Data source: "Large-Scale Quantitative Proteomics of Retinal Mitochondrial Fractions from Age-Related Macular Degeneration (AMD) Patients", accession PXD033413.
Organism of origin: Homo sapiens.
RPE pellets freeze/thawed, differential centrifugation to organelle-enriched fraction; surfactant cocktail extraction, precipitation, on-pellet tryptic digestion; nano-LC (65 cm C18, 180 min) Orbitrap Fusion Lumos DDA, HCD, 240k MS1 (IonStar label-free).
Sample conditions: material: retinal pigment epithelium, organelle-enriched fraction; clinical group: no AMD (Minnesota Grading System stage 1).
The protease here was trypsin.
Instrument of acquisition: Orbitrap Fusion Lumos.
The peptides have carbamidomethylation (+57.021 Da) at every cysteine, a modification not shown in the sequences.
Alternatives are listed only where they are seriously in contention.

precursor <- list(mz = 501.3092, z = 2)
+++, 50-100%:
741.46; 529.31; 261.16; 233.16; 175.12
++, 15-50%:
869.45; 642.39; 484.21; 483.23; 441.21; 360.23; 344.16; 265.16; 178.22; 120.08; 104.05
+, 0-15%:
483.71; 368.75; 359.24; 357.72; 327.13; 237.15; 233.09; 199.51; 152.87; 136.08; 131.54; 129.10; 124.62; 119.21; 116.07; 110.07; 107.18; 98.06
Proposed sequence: FLVLPSLGR, probability 98%
Monoisotopic mass: 1000.6070 Da; Explained intensity: 58%; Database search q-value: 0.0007; Neutral mass: 1000.604 Da; Residues the ladder does not order: F1-L2, P5-G8
Annotation:
120.08 imm F
175.12 y1
233.16 a2
261.16 b2
265.16 y5²⁺
360.23 b3
529.31 y5
642.39 y6
741.46 y7